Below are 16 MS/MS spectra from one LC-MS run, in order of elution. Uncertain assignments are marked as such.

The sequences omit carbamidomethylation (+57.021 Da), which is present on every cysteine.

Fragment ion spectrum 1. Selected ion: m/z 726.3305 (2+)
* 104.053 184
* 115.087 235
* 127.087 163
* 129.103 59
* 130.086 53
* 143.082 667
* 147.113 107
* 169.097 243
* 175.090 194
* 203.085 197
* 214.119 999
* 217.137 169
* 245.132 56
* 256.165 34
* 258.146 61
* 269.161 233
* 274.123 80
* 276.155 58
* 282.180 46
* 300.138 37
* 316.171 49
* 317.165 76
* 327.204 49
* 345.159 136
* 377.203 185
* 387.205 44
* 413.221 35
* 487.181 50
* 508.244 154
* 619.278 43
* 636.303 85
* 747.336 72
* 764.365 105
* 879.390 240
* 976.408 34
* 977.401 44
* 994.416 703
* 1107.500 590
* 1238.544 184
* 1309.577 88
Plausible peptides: {"AAAMLDDQQMTEK": "99%"}
Mass error: +2.2 ppm
Backbone bonds with an ion: 11 of 12
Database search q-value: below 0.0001
Fragment ions: b3 = 214.119; y8 = 994.416; b2 = 143.082; y9 = 1107.500; y7 = 879.390; a2 = 115.087; AM internal = 203.085; AM-CO internal = 175.090; y3 = 377.203; Imm-M = 104.053; y10 = 1238.544; ML-CO internal = 217.137; y4 = 508.244; b4 = 345.159; y1 = 147.113; y6 = 764.365; y11 = 1309.577; y5 = 636.303; AAM internal = 274.123; a4 = 317.165; y6-NH3 = 747.336; y2-H2O = 258.146; y1-H2O = 129.103; y2 = 276.155; ML internal = 245.132; y1-NH3 = 130.086; DDQQ internal = 487.181; AML internal = 316.171; AAML internal = 387.205; y5-NH3 = 619.278; y8-H2O = 976.408

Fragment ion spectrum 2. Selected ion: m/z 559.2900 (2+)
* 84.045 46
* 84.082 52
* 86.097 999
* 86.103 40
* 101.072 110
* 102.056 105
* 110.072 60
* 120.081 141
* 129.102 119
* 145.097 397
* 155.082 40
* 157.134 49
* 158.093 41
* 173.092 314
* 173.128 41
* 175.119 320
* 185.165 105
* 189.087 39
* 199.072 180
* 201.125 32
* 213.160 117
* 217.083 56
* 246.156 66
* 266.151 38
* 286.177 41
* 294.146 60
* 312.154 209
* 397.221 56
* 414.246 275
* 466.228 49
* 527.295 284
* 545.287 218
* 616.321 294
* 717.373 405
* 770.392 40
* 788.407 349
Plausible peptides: {"ESLATAMPAAR": "99%"}
Mass error: +5.1 ppm
Backbone bonds with an ion: 8 of 10
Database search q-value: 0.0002
Fragment ions: Imm-L/I = 86.097; y7 = 717.373; AT-CO internal = 145.097; y8 = 788.407; y1 = 175.119; AT internal = 173.092; y6 = 616.321; y4 = 414.246; y5 = 545.287; b3-H2O = 312.154; b2-H2O = 199.072; a1 = 102.056; y2 = 246.156; y4-NH3 = 397.221; b2 = 217.083; Imm-E-H2O = 84.045; y1-NH3 = 158.093; SL-CO internal = 173.128; LAT internal = 286.177; AT-H2O internal = 155.082; y8-H2O = 770.392; a2 = 189.087; SL internal = 201.125

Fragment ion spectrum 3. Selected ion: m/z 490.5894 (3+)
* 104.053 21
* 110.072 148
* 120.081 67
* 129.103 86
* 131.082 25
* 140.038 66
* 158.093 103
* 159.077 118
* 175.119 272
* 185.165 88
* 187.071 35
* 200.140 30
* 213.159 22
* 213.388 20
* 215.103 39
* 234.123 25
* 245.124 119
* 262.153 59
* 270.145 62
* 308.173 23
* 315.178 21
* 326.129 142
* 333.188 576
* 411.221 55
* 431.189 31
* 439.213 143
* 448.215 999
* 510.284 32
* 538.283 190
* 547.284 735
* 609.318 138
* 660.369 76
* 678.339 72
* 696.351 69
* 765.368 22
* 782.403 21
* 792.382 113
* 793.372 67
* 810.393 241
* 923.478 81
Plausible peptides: {"MGHLVASNIVDASR": "99%"}
Mass error: +0.5 ppm
Backbone bonds with an ion: 11 of 13
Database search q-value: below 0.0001
Fragment ions: y4 = 448.215; y5 = 547.284; y3 = 333.188; y1 = 175.119; b8 = 810.393; b5 = 538.283; Imm-H = 110.072; b4 = 439.213; b3 = 326.129; b6 = 609.318; y2-NH3 = 245.124; AS internal = 159.077; b8-H2O = 792.382; y1-NH3 = 158.093; LV-CO internal = 185.165; b9 = 923.478; y6 = 660.369; b7-H2O = 678.339; b7 = 696.351; b8-NH3 = 793.372; y2 = 262.153; a4 = 411.221; VD internal = 215.103; DA internal = 187.071; a5 = 510.284; y4-NH3 = 431.189; AS-CO internal = 131.082; GHL internal = 308.173; LV internal = 213.159; y3-H2O = 315.178; a8 = 782.403; Imm-M = 104.053

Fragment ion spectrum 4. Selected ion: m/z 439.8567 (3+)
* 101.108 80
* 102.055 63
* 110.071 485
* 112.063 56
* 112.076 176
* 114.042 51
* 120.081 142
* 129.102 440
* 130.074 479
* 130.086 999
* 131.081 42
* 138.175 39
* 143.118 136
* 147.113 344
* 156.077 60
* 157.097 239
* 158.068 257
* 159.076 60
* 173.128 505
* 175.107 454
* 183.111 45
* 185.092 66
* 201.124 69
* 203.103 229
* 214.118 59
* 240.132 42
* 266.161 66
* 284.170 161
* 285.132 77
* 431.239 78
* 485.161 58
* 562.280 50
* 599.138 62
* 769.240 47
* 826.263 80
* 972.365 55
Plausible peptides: {"TGETFSEDEFR": "60%"}
Fragment ions: Imm-F = 120.081; Imm-E = 102.055; b2 = 159.076; a2 = 131.081

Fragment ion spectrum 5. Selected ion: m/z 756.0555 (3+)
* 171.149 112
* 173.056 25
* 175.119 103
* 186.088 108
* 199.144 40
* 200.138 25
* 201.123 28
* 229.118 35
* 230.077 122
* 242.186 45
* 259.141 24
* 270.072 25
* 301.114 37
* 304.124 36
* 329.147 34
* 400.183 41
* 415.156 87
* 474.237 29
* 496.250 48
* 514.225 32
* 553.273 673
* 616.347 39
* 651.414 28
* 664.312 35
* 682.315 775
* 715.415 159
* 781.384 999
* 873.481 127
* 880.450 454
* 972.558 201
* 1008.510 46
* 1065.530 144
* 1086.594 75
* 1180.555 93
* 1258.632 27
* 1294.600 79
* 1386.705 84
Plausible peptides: {"LKNLM(+15.99)VSAVNDGQVVEGGYTR": "99%"}
Mass error: +1.0 ppm
Backbone bonds with an ion: 14 of 20
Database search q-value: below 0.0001
Fragment ions: y7 = 781.384; y6 = 682.315; y5 = 553.273; y8 = 880.450; b9 = 972.558; b6 = 715.415; y10 = 1065.530; b8 = 873.481; ND internal = 230.077; VV-CO internal = 171.149; GQ internal = 186.088; y1 = 175.119; y11 = 1180.555; NDGQ internal = 415.156; b13 = 1386.705; y12 = 1294.600; b10 = 1086.594; y4 = 496.250; y9 = 1008.510; b2 = 242.186; AVND internal = 400.183; VV internal = 199.144; b5 = 616.347; DGQ internal = 301.114; VE internal = 229.118; VND internal = 329.147; NLM(+15.99)V internal = 474.237; b6-CH4SO = 651.414; VE-CO internal = 201.123; b12 = 1258.632; DG internal = 173.056; y2-NH3 = 259.141

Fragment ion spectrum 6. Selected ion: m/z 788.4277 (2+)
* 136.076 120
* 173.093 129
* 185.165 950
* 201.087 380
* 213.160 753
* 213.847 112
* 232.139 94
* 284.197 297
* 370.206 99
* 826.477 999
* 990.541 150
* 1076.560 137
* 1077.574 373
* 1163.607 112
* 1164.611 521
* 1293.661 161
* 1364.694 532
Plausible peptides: {"LVAESSYPAVVVEGR": "90%"}
Mass error: +6.6 ppm
Backbone bonds with an ion: 5 of 14
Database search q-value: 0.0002
Fragment ions: y8 = 826.477; a2 = 185.165; b2 = 213.160; AE internal = 201.087; b3 = 284.197; AE-CO internal = 173.093; Imm-Y = 136.076; y11 = 1163.607; y2 = 232.139

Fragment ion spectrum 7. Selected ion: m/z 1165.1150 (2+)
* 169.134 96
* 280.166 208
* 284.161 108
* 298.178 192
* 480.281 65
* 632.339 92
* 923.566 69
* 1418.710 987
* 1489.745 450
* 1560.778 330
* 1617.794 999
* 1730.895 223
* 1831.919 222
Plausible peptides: {"VTTPVTIGAAPEFEQRPYGPAK": "90%"}
Mass error: +1.7 ppm
Backbone bonds with an ion: 7 of 21
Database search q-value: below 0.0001
Fragment ions: y15 = 1617.794; y12 = 1418.710; y13 = 1489.745; y14 = 1560.778; y16 = 1730.895; y17 = 1831.919; y3-NH3 = 298.178; b3-H2O = 284.161; y6 = 632.339; b5-H2O = 480.281

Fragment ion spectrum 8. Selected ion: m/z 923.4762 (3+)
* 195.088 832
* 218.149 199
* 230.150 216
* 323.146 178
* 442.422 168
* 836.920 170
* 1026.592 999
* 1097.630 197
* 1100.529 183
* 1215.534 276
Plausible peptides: {"GHGAM(+15.99)IAAEFVDPETKAPNAALTAAVAK with an M+1 precursor": "90%"}
Backbone bonds with an ion: 8 of 27
Fragment ions: y11 = 1026.592; b2 = 195.088; b12 = 1215.534; y5²⁺ = 230.150; y2 = 218.149; y12 = 1097.630; b11 = 1100.529; b4 = 323.146

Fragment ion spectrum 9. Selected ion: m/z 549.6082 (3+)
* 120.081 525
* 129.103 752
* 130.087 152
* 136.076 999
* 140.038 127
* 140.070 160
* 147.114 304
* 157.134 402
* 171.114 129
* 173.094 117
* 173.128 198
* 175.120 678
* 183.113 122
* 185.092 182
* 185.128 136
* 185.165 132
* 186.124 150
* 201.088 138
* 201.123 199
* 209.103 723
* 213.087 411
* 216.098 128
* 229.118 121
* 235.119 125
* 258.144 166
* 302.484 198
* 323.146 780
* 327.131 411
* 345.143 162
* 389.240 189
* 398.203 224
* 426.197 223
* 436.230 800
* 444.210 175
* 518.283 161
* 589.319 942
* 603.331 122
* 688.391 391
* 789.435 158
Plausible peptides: {"ETNVLDDATVAELEK": "99%"}
Mass error: -1.1 ppm
Backbone bonds with an ion: 8 of 14
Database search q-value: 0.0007
Fragment ions: y5 = 589.319; y1-H2O = 129.103; b3-H2O = 327.131; b2-H2O = 213.087; y6 = 688.391; y1 = 147.114; b4-H2O = 426.197; y3 = 389.240; b4 = 444.210; y2-H2O = 258.144; b3 = 345.143; y4 = 518.283; y7 = 789.435; y1-NH3 = 130.087

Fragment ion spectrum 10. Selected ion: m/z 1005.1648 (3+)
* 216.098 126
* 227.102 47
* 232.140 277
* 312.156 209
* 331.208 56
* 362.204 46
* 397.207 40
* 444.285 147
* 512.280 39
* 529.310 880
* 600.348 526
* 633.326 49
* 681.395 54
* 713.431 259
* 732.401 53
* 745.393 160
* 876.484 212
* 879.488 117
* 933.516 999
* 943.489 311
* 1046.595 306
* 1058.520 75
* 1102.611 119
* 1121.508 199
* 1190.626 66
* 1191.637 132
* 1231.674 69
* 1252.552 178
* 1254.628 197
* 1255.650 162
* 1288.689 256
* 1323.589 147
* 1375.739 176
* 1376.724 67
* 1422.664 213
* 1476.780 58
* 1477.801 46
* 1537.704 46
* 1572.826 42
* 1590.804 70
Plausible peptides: {"AKAAYDDADTVMAVNTSGGQIGYLAPTVGR with an M+1 precursor": "90%"}
Backbone bonds with an ion: 17 of 29
Fragment ions: y9 = 933.516; y5 = 529.310; y6 = 600.348; y10 = 1046.595; y2 = 232.140; y7 = 713.431; y13 = 1288.689; b14 = 1422.664; y8 = 876.484; b11 = 1121.508; y25²⁺ = 1254.628; b12 = 1252.552; y14 = 1375.739; b13 = 1323.589; NT internal = 216.098; y16 = 1590.804; y12 = 1231.674; y15 = 1476.780; y3 = 331.208; y16-H2O = 1572.826; y5-NH3 = 512.280

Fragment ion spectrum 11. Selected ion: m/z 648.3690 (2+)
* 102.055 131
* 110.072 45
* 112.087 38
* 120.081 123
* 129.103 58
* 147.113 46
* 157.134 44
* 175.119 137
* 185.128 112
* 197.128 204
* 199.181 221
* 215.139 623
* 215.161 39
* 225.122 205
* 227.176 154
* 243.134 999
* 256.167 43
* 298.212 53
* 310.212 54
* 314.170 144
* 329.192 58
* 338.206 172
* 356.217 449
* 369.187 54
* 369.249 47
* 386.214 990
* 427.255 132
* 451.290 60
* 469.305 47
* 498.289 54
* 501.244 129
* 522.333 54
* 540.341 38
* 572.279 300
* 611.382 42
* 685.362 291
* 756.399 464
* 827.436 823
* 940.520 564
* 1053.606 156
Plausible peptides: {"ELIIAAIADGPGR": "99%"}
Mass error: -0.8 ppm
Backbone bonds with an ion: 10 of 12
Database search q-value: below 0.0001
Fragment ions: b2 = 243.134; y4 = 386.214; y9 = 827.436; a2 = 215.139; y10 = 940.520; y8 = 756.399; b3 = 356.217; y6 = 572.279; y7 = 685.362; LI-CO internal = 199.181; b2-H2O = 225.122; b3-H2O = 338.206; y11 = 1053.606; LI internal = 227.176; y1 = 175.119; a1 = 102.055; y5 = 501.244; IA internal = 185.128; b4-H2O = 451.290; y3 = 329.192; b5-H2O = 522.333; y4-NH3 = 369.187; IIA internal = 298.212; IIAA internal = 369.249; b4 = 469.305; IA-CO internal = 157.134; IAA internal = 256.167; b6 = 611.382; b5 = 540.341; Imm-R-NH3 = 112.087

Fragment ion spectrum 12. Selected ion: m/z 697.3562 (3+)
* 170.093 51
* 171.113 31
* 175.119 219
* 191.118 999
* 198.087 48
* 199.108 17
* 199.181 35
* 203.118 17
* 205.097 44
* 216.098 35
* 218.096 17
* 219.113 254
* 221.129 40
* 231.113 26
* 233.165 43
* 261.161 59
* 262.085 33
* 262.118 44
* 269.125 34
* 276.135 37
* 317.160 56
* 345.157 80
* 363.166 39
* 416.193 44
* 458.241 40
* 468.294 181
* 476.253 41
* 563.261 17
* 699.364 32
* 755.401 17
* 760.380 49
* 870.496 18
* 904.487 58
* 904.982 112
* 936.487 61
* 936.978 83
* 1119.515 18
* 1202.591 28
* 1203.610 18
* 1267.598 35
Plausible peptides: {"AFGGTFLIFSDYM(+15.99)RPPVR": "90%"}
Mass error: +0.6 ppm
Backbone bonds with an ion: 5 of 17
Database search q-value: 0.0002
Fragment ions: a2 = 191.118; b2 = 219.113; y1 = 175.119; y4 = 468.294; y16-CH4SO²⁺+i = 904.982; y16²⁺ = 936.487; FL internal = 261.161; y16-CH4SO²⁺ = 904.487; GGT-H2O internal = 198.087; FGG internal = 262.118; FG internal = 205.097; b5-H2O = 416.193; FL-CO internal = 233.165; FGGT internal = 363.166; b3 = 276.135; GGT internal = 216.098; y7-CH4SO = 870.496; y12²⁺ = 755.401; b6-H2O = 563.261

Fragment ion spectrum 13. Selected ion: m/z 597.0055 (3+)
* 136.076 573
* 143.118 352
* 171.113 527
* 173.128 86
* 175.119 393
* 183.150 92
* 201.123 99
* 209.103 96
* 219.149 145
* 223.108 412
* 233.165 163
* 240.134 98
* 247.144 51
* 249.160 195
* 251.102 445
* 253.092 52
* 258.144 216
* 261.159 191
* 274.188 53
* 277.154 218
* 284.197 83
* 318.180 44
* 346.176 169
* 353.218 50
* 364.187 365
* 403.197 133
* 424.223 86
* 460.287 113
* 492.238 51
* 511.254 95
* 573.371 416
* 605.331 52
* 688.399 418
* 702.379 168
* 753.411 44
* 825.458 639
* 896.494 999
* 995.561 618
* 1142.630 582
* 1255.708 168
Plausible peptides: {"LGLSYLFVAHDLSVVR": "50%", "LGISYLFVAHDLSVVR": "50%"}
Fragment ions, taking the likeliest candidate: y8 = 896.494; y7 = 825.458; y9 = 995.561; y10 = 1142.630; Imm-Y = 136.076; b2 = 171.113; SY internal = 251.102; y6 = 688.399; y5 = 573.371; SY-CO internal = 223.108; y1 = 175.119; LSY internal = 364.187; a2 = 143.118; YL internal = 277.154; GLS internal = 258.144; YL-CO internal = 249.160; LF internal = 261.159; LSY-H2O internal = 346.176; y11 = 1255.708; LF-CO internal = 233.165; FV-CO internal = 219.149; y4 = 460.287; LS internal = 201.123; GLS-H2O internal = 240.134; AH internal = 209.103; SYLF internal = 511.254; LS-CO internal = 173.128; YLF internal = 424.223; b3 = 284.197; y2 = 274.188; HD internal = 253.092; FV internal = 247.144; b4-H2O = 353.218; y13²⁺ = 753.411; FVA internal = 318.180

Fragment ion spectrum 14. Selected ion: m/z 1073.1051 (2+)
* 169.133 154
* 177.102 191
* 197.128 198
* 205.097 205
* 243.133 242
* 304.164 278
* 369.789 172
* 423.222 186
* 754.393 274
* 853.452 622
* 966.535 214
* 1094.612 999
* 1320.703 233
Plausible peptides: {"VHAEFGLVLQPEPVLVGVEL": "90%"}
Mass error: +3.5 ppm
Backbone bonds with an ion: 5 of 19
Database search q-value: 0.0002
Fragment ions: b10 = 1094.612; b8 = 853.452; b7 = 754.393; y2-H2O = 243.133; b12 = 1320.703; b9 = 966.535; FG internal = 205.097; PV internal = 197.128; FG-CO internal = 177.102; PV-CO internal = 169.133

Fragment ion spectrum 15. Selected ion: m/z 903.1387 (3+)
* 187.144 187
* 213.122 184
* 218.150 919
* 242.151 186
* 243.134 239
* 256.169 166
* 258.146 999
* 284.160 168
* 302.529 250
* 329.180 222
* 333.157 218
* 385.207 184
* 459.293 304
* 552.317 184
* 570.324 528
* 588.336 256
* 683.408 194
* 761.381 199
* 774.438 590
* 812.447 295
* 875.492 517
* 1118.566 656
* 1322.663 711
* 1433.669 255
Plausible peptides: {"TGVVAAALELFNAQGFDQTSVEQIAK": "90%"}
Mass error: +2.9 ppm
Backbone bonds with an ion: 12 of 25
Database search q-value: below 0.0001
Fragment ions: b3 = 258.146; y2 = 218.150; y12 = 1322.663; y10 = 1118.566; y7 = 774.438; b7 = 570.324; y8 = 875.492; y4 = 459.293; b9 = 812.447; y5 = 588.336; LE internal = 243.134; FNA internal = 333.157; y14²⁺ = 761.381; b8 = 683.408; QI internal = 242.151; AALE internal = 385.207; b7-H2O = 552.317

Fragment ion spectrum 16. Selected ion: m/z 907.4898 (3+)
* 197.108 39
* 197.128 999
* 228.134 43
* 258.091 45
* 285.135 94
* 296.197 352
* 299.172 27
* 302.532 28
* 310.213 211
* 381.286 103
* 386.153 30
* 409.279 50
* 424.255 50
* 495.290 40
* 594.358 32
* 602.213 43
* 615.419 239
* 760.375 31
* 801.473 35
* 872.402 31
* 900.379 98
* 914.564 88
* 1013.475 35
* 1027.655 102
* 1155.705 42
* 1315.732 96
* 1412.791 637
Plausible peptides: {"VPVINALSDDFHPCQLLADLLTIR": "90%"}
Mass error: +4.0 ppm
Backbone bonds with an ion: 11 of 23
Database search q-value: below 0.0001
Fragment ions: b2 = 197.128; y12 = 1412.791; b3 = 296.197; y5 = 615.419; PVI internal = 310.213; a4 = 381.286; y9 = 1027.655; y11 = 1315.732; FH internal = 285.135; y8 = 914.564; b4 = 409.279; PVIN internal = 424.255; PC internal = 258.091; IN internal = 228.134; y10 = 1155.705; PVINA internal = 495.290; y7 = 801.473; b6 = 594.358; INA internal = 299.172

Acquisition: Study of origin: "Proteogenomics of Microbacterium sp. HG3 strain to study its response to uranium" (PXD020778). Organism(s): Microbacterium sp. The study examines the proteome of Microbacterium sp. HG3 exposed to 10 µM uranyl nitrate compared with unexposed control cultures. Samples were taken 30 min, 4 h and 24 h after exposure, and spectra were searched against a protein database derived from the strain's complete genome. Proteins were separated by SDS-PAGE, gel bands were excised and digested with trypsin, and peptides were analysed by nanoLC-MS/MS with a 180-min gradient on a Q Exactive HF. Sample details: strain: HG3. The proteins underwent trypsin digestion. Measurements were performed with Q Exactive HF as the instrument.